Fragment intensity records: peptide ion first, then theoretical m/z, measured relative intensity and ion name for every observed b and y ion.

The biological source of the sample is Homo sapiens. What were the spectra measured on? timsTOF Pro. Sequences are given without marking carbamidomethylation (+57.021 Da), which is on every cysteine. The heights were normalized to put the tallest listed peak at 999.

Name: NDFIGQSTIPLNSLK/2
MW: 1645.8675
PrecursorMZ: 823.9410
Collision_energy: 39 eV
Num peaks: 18
230.077 303 b2
347.229 416 y3
377.146 635 b3
461.272 225 y4
490.230 108 b4
547.251 202 b5
574.356 167 y5
671.409 999 y6
675.310 143 b6
762.342 280 b7
784.493 236 y7
863.389 256 b8
885.540 106 y8
972.572 414 y9
976.473 115 b9
1100.631 145 y10
1157.652 189 y11
1270.737 256 y12

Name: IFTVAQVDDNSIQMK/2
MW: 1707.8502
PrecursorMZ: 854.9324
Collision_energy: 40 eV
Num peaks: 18
261.160 612 b2
362.207 999 b3
406.212 571 y3
461.276 510 b4
532.313 333 b5
606.328 652 y5
660.372 469 b6
720.371 285 y6
759.440 408 b7
835.398 510 y7
950.425 659 y8
989.494 136 b9
1049.493 394 y9
1103.537 625 b10
1177.552 333 y10
1248.589 557 y11
1347.657 61 y12
1448.705 550 y13

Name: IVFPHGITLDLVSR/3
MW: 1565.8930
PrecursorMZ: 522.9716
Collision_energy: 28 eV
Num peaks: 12
262.151 461 y2
474.303 467 y4
555.817 784 y10++
589.330 323 y5
604.343 730 y11++
651.361 437 b6
677.878 867 y12++
702.414 311 y6
727.412 150 y13++
803.462 389 y7
973.568 999 y9
1110.627 359 y10

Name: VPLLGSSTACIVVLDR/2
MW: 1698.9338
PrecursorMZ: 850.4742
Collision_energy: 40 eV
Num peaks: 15
403.230 981 y3
423.297 730 b4
480.318 712 b5
567.350 947 b6
601.367 643 y5
654.382 617 b7
714.451 321 y6
826.467 408 b9
945.519 678 y8
986.498 747 b10
1046.566 730 y9
1133.598 487 y10
1220.630 321 y11
1277.652 999 y12
1390.736 573 y13

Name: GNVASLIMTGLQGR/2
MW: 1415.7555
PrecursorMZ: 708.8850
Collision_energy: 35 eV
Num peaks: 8
530.305 481 y5
631.352 990 y6
762.393 699 y7
875.477 772 y8
988.561 999 y9
1057.571 272 b11
1075.593 636 y10
1146.630 509 y11

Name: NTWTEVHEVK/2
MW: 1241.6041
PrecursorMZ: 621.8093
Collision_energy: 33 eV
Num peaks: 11
375.224 999 y3
402.177 816 b3
503.225 641 b4
512.283 874 y4
611.351 541 y5
731.336 366 b6
740.394 616 y6
841.441 491 y7
997.437 699 b8
1027.521 616 y8
1096.506 408 b9

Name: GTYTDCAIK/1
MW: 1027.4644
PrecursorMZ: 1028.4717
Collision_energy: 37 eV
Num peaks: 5
491.265 756 y4
698.245 554 b6
769.282 999 b7
870.403 369 y7
882.366 537 b8

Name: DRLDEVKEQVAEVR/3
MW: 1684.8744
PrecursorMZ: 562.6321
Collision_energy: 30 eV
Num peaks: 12
474.267 586 y4
493.251 766 b8++
500.246 541 b4
557.280 443 b9++
573.336 315 y5
629.289 999 b5
701.394 714 y6
728.357 579 b6
830.437 661 y7
856.452 413 b7
958.532 548 y8
985.495 398 b8

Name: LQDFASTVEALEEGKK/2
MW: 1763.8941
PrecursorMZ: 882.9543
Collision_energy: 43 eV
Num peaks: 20
242.150 494 b2
275.208 846 y2
332.229 452 y3
357.177 999 b3
461.272 594 y4
504.245 629 b4
575.282 500 b5
590.314 223 y5
662.314 599 b6
703.398 746 y6
774.436 435 y7
862.430 364 b8
903.478 452 y8
991.473 552 b9
1002.547 276 y9
1103.594 546 y10
1175.594 405 b11
1190.626 470 y11
1261.663 300 y12
1523.759 441 y14